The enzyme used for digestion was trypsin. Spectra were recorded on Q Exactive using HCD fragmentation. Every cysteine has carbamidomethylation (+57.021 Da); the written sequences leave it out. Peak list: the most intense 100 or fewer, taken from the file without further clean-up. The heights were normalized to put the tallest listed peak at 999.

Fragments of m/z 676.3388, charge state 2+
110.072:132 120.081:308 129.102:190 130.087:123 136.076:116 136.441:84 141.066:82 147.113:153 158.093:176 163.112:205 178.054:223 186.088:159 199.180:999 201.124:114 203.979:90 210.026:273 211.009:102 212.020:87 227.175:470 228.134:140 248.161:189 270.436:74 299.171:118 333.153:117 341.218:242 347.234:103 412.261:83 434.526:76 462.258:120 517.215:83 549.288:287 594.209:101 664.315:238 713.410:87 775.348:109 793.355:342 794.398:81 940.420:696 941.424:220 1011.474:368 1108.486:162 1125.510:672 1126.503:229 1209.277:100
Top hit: ILNAFEDSDVTK
Confidence: confident
Mods: none
Backbone bonds with an ion: 10 of 11
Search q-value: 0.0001
Assigned peaks:
120.081  imm F
129.102  y1-H2O
130.087  y1-NH3
147.113  y1
158.093  internal-NA-CO
186.088  internal-NA
199.180  a2
201.124  internal-VT
227.175  b2
228.134  internal-LN
248.161  y2
299.171  internal-LNA
333.153  internal-NAF
341.218  b3
347.234  y3
412.261  b4
462.258  y4
549.288  y5
664.315  y6
775.348  y7-H2O
793.355  y7
940.420  y8
941.424  y8 13C
1011.474  y9
1108.486  y10-NH3
1125.510  y10